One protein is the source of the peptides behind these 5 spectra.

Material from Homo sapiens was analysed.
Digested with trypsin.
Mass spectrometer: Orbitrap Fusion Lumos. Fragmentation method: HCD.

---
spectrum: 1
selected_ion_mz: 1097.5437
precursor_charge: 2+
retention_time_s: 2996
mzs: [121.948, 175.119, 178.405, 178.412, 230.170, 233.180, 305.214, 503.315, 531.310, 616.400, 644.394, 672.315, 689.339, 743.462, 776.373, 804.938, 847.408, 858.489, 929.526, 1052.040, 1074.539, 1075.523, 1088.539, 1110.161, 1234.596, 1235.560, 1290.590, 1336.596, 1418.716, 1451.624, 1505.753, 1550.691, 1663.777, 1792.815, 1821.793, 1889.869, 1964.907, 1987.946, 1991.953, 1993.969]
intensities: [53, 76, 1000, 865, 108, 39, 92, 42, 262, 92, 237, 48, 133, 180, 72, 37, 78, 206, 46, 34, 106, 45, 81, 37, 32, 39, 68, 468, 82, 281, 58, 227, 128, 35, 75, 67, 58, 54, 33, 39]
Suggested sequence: [TMTpro]-PEIVDTC[Carbamidomethyl]S[Formyl]LASPASVC[Carbamidomethyl]R
Posterior probability: 0.90
Peak assignments:
175.12 y1
305.21 whole tag
503.32 a2
531.31 b2
616.40 a3
644.39 b3
672.32 y6-NH3
689.34 y6
743.46 b4
776.37 y7
847.41 y8
858.49 b5
1075.52 y10
1088.54 parent-H2O²⁺
1234.60 b8
1235.56 y11
1336.60 y12
1418.72 b10
1451.62 y13
1505.75 b11
1550.69 y14
1663.78 y15
1792.82 y16

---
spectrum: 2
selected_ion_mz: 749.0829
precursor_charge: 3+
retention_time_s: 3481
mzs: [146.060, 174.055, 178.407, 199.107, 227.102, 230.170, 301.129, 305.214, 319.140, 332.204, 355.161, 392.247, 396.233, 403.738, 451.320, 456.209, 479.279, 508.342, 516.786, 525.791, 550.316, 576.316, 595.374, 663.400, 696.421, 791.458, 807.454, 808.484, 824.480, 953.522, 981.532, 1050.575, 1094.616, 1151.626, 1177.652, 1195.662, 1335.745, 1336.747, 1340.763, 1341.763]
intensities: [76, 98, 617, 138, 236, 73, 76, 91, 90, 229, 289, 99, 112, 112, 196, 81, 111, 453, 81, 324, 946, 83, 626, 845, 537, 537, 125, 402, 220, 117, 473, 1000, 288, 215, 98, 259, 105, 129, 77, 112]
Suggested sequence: [TMTpro]-SSALQW[Trp->Kynurenin]LTPEQTSGK[TMTpro]
Posterior probability: 0.90
Peak assignments:
199.11 int. TP
227.10 int. PE
305.21 whole tag
319.14 int. QW[Trp->Kynurenin]
355.16 int. PEQ
392.25 b1
403.74 y5-H2O²⁺
451.32 y1
456.21 int. TPEQ
479.28 b2
508.34 y2
516.79 y7-H2O²⁺
525.79 y7²⁺
550.32 b3
576.32 y8²⁺
595.37 y3
663.40 b4
696.42 y4
791.46 b5
807.45 y5-NH3
824.48 y5
953.52 y6
981.53 b6
1050.58 y7
1094.62 b7
1151.63 y8
1177.65 b8-H2O
1195.66 b8

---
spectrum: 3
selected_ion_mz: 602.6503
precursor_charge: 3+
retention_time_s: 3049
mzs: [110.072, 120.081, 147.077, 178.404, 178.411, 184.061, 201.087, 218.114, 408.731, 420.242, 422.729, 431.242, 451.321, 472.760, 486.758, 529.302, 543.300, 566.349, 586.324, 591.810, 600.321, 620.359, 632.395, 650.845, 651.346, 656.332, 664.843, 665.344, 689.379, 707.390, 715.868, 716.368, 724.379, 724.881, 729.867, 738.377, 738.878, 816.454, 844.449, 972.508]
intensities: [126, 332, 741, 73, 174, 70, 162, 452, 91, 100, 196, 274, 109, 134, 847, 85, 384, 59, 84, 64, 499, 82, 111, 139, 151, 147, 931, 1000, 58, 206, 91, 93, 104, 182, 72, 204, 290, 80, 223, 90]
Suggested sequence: [TMTpro]-DLSSHQLNEFLAQ
Posterior probability: 0.99
Peak assignments:
110.07 imm. H
120.08 imm. F
147.08 y1
201.09 y2-NH3
218.11 y2
420.24 b1
422.73 b5²⁺
486.76 b6²⁺
543.30 b7²⁺
591.81 b8-NH3²⁺
600.32 b8²⁺
620.36 b3
656.33 b9-NH3²⁺
664.84 b9²⁺
665.34 b9²⁺ M+1
689.38 b4-H2O
707.39 b4
729.87 b10-NH3²⁺
738.38 b10²⁺
738.88 b10²⁺ M+1
816.45 a5
844.45 b5
972.51 b6

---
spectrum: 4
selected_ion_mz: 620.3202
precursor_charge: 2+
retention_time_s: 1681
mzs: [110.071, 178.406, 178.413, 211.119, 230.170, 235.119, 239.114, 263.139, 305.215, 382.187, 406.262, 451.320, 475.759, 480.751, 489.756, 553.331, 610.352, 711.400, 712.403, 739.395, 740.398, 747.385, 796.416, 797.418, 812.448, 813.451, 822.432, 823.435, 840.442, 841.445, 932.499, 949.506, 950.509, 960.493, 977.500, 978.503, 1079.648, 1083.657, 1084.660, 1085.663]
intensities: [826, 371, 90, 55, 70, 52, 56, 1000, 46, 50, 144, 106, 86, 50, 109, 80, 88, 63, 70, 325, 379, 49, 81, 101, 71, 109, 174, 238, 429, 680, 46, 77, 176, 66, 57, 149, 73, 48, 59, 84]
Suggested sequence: [TMTpro]-TFGETHPF
Posterior probability: 0.99
Peak assignments:
110.07 imm. H
211.12 int. TH-CO
235.12 int. HP
239.11 int. TH
263.14 y2
305.22 whole tag
382.19 y3-H2O
406.26 b1
553.33 b2
610.35 b3
711.40 a4
739.40 b4
812.45 a5
822.43 b5-H2O
840.44 b5
949.51 a6
977.50 b6

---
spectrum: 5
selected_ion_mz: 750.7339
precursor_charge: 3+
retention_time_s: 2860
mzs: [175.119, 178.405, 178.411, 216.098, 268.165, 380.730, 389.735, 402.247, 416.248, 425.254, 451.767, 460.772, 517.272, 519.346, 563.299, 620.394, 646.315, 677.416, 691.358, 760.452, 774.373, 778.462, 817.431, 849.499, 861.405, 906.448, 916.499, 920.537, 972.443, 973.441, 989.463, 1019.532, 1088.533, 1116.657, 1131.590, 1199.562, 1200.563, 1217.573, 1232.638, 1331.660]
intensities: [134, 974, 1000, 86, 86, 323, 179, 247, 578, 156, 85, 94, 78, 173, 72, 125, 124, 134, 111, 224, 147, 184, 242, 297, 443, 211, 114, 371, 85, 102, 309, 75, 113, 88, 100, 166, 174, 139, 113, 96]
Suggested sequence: [TMTpro]-TLTGTAALT[Formyl]VQSQEDNLR
Posterior probability: 0.90
Peak assignments:
175.12 y1
216.10 int. QS
402.25 y3
517.27 y4
519.35 b2
620.39 b3
646.32 y5
677.42 b4
760.45 b5-H2O
774.37 y6
778.46 b5
849.50 b6
861.41 y7
920.54 b7
972.44 y8-NH3
973.44 y8-NH3 M+1
989.46 y8
1088.53 y9
1199.56 y10-H2O
1200.56 y10-H2O M+1
1217.57 y10

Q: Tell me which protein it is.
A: Leukotriene A-4 hydrolase (LTA4H, P09960).

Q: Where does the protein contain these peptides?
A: PEIVDTCSLASPASVCR (2-18), TLTGTAALTVQSQEDNLR (34-51), SSALQWLTPEQTSGK (113-127), TFGETHPF (356-363), DLSSHQLNEFLAQ (494-506).

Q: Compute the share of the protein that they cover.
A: Covered: 71 of 611 residues = 12%.